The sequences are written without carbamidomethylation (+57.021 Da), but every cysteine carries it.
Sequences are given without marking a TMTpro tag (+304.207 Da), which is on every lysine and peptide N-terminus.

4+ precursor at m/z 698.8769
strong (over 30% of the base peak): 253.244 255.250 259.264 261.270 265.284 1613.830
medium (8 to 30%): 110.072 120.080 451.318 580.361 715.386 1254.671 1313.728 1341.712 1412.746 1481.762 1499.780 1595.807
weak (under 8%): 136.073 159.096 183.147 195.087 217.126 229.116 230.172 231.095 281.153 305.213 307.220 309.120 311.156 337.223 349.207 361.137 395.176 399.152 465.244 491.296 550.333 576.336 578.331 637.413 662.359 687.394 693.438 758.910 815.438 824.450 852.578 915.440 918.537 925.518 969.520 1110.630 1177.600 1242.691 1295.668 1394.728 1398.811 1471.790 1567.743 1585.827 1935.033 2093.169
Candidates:
1. KDEESGSASNPFQNLEK | firm
Molecular formula: C102[13C]21H197N25[15N]6O41 | Calculated monoisotopic mass: 2791.4810 Da | Share of listed intensity explained: 24% | Organism: Cricetulus griseus | Measured neutral mass: 2791.478 Da | Stretches of unproven order: K1-E3, S5-G6, P11-N14
Annotated peaks:
451.318,y1
580.361,y2
693.438,y3
491.296,b3(2+)
1110.630,b4
1254.671,b6
1341.712,b7
1412.746,b8
1499.780,b9
1613.830,b10
662.359,b7-H2O(2+)
1394.728,b8-H2O
1481.762,b9-H2O
1471.790,a9
1585.827,a10
361.137,internal ESGS
120.080,imm F
305.213,whole tag

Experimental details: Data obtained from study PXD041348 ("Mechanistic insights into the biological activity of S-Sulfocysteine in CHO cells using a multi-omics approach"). The sample is from Cricetulus griseus. Experimental condition: run type: fraction series; strain: CHO-K1 GS; material: cells; extract: tryptic peptides, high pH reversed-phase fraction; fraction: fraction 3. The proteins were cleaved with trypsin. Acquisition instrument: timsTOF Pro.